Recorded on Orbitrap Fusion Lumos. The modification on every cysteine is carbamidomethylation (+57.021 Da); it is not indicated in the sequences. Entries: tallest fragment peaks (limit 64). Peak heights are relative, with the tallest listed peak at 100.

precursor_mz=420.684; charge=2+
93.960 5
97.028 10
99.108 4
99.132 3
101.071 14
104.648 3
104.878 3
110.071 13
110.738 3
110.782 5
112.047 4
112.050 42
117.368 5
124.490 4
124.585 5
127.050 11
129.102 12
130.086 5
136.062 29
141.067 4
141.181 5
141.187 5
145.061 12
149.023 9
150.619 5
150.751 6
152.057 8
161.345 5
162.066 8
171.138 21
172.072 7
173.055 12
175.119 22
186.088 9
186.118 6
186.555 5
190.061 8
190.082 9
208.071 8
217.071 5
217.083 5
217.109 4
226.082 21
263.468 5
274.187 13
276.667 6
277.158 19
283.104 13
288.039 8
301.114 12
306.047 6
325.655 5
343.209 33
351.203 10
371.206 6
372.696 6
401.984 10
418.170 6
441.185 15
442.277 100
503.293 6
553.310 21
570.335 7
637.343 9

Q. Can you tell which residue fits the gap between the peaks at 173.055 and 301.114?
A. The residue mass of glutamine (Q) is 128.059, which matches the gap of 128.059.

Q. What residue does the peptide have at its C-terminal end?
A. R, that is, arginine.

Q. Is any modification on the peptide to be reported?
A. Yep: phosphorylation on S5.

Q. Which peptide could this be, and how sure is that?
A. DGQVS[Phospho]VR - very strong

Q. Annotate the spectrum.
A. 101.071 (Q immonium), 145.061 (a2+), 173.055 (b2+), 175.119 (y1+), 274.187 (y2+), 283.104 (b3-H2O+), 301.114 (b3+), 325.655 (y5-H2O++), 343.209 (y3-H3PO4+), 441.185 (y3+), 442.277 (y4-H3PO4+), 570.335 (y5-H3PO4+)

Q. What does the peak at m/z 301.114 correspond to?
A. The ion observed at m/z 301.114 is b3+. It represents the first 3 residues (DGQ), charge 1+.

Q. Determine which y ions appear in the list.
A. y1, y2 and y3.